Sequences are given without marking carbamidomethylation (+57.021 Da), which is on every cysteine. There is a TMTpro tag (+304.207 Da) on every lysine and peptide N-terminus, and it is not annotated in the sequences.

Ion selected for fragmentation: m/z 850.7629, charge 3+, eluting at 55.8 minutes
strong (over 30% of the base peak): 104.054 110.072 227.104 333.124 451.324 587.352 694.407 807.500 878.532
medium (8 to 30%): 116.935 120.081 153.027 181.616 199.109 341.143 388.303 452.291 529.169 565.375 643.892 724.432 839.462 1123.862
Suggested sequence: FLELACDSQEDVDSWK
Assignment confidence: confident
PTMs: only the fixed ones; Mass error: +2.5 ppm; Bonds covered: 8 of 15; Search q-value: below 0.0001; Organism: Mus musculus; Measured neutral mass: 2549.267 Da
Assignments: 694.41 (b3), 878.53 (b5), 451.32 (y1), 807.50 (b4), 724.43 (y3), 120.08 (imm F), 452.29 (b1), 839.46 (y4), 565.38 (b2)

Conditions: Sample source (organism): Mus musculus. The sample: material: medial prefrontal cortex. Protease for the digest: trypsin. Instrument: Orbitrap Fusion Lumos.